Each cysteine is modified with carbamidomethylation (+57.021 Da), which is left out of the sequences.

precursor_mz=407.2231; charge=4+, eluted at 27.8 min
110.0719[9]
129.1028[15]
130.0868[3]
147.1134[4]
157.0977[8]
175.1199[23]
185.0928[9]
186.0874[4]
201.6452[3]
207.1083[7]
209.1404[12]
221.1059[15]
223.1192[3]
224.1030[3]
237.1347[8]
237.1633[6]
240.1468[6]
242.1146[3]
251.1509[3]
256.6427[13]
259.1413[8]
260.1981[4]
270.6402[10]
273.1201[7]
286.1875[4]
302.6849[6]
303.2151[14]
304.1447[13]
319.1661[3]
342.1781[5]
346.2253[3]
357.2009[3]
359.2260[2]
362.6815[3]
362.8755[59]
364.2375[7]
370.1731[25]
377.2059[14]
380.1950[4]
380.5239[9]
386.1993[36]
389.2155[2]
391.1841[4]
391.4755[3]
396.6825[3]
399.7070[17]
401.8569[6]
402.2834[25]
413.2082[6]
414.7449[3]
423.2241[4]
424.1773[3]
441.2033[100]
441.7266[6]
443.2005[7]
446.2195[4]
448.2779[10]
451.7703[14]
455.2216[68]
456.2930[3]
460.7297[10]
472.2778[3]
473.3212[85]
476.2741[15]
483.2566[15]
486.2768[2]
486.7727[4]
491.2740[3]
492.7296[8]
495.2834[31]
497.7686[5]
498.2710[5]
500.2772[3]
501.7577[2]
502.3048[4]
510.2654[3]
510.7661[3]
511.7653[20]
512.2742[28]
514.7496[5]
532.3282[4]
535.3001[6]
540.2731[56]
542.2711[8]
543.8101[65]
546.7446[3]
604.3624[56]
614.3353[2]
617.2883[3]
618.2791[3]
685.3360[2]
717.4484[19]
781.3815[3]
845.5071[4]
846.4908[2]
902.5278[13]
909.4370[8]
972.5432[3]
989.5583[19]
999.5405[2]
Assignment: M[Oxidation]RHVPSGQIMAVKR
Match confidence: 0.99
Formula: C68H120N24O18S2
Theoretical neutral mass: 1624.8654 Da
Mass error: -1.3 ppm
Matched intensity: 77%
Protein match: Dual specificity mitogen-activated protein kinase kinase 6 (MAP2K6, P52564)
Protein positions: 70-83
Taxon: Homo sapiens
Stretches of unproven order: M1-R2
Fragment assignments:
441.2033 → b3+
473.3212 → y4+
455.2216 → b8++
543.8101 → y10++
362.8755 → y10+++
540.2731 → b4+
604.3624 → y5+
495.2834 → y9++
512.2742 → a4+
370.1731 → int PSGQ
402.2834 → y3+
175.1199 → y1+
511.7653 → b9++
717.4484 → y6+
989.5583 → y9+
476.2741 → b4-CH4SO+
221.1059 → b3++
483.2566 → int PSGQI
303.2151 → y2+
451.7703 → y8++
377.2059 → b3-CH4SO+
902.5278 → y8+
304.1447 → b2+
209.1404 → int HV-CO
270.6402 → b4++
185.0928 → int PS
110.0719 → Imm-H
237.1347 → int HV
157.0977 → int PS-CO
909.4370 → b8+
273.1201 → int SGQ
302.6849 → y5++
413.2082 → a3+
240.1468 → b2-CH4SO+
535.3001 → y10-NH3++
237.1633 → y4++
845.5071 → y7+
186.0874 → int GQ
286.1875 → y2-NH3+
446.2195 → b8-H2O++
486.7727 → y9-NH3++
414.7449 → y7-NH3++
456.2930 → y4-NH3+
781.3815 → b7+
242.1146 → int PSG
224.1030 → int PSG-H2O
201.6452 → y3++
424.1773 → b3-NH3+
362.6815 → b6++
319.1661 → b5++
486.2768 → y9-H2O++
359.2260 → y6++

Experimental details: The specimen is from Homo sapiens. Digestion enzyme: trypsin. Fragmentation | HCD.